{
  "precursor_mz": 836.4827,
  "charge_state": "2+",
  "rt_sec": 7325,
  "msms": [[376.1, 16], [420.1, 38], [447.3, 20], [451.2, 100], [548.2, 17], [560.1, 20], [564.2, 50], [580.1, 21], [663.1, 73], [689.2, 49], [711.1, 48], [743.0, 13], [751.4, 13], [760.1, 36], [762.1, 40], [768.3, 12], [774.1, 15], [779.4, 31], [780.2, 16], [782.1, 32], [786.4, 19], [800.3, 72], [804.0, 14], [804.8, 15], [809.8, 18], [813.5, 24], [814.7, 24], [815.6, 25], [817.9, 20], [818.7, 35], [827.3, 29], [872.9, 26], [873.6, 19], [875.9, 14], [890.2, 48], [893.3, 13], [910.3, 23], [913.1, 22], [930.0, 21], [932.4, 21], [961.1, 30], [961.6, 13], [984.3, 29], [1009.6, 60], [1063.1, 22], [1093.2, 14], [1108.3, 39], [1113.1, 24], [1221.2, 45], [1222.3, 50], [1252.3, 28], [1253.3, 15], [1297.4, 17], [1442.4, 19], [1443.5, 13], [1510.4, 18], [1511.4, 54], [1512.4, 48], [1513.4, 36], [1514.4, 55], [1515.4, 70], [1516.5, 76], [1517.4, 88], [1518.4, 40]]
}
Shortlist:
1) (+304.21)-DQDVQAFLK(+304.21)	very strong
Elemental formula: C63[13C]14H124N14[15N]4O22
Theoretical neutral mass: 1670.9489 Da
Mass error: +1.2 ppm
Share of listed intensity explained: 33%
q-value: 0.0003
Observed mass: 1670.951 Da
Order taken from the database: none
Annotated peaks: 420.1: b(1), 451.2: y(1), 548.2: b(2), 564.2: y(2), 663.1: b(3), 711.1: y(3), 762.1: b(4), 782.1: y(4), 827.3: precursor-H2O^2, 890.2: b(5), 893.3: y(5)-NH3, 910.3: y(5), 961.1: b(6), 1009.6: y(6), 1108.3: b(7), 1252.3: y(8), 1253.3: y(8) 13C

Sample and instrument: Organism(s): Bacillus phage SPO1. Conditions of this sample: material: phage-infected cell lysate; extract: soluble protein after heat treatment (PISA); multiplexed conditions: buffer control, 3′3′-cGAMP 200 µM, 3′3′-cGG 200 µM; heat gradient 48–58 °C. Proteins were cut into peptides with trypsin. Fragmentation by CID; spectra measured on Orbitrap Eclipse. Expect fragment mass errors of up to 0.5 m/z.